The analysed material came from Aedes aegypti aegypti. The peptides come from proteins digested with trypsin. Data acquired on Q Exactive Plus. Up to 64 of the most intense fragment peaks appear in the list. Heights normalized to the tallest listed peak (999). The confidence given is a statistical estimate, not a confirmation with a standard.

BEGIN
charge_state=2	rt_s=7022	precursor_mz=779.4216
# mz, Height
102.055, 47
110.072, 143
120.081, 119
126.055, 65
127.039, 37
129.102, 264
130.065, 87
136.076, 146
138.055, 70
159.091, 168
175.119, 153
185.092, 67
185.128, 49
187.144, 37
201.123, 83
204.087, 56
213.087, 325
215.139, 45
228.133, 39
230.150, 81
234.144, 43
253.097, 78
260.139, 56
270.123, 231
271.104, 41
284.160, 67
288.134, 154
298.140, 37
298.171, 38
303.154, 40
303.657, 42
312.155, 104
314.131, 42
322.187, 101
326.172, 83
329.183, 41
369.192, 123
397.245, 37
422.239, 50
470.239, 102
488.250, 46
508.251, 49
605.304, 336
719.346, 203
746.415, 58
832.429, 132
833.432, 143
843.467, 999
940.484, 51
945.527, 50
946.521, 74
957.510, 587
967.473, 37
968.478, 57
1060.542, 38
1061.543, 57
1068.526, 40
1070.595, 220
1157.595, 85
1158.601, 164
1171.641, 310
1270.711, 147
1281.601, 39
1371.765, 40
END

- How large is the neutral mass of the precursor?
  Evaluating 2 × (m/z − 1.00728) gives 1556.829 Da.

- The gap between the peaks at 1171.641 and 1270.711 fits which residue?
  The spacing comes out at 99.070. That corresponds to valine (V), residue mass 99.068.

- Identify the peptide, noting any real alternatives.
  WTVTLNPGTNSIVR
Estimated probability: 99%
Also possible: nothing close

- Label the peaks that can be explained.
  159.091 imm. W, 175.119 y1, 187.144 int TL-28, 201.123 int TV, 215.139 int TL, 228.133 int LN, 260.139 a2, 270.123 b2-18, 288.134 b2, 329.183 int TLN, 369.192 b3-18, 422.239 y8(2+), 470.239 b4-18, 488.250 b4, 746.415 y7, 843.467 y8, 940.484 y9-17, 957.510 y9, 1070.595 y10, 1171.641 y11, 1270.711 y12, 1371.765 y13

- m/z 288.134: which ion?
  m/z 288.134, ion b2, the first 2 residues (WT), charge 1+.

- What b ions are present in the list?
  b2 and b4.

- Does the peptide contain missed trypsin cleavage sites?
  None were missed.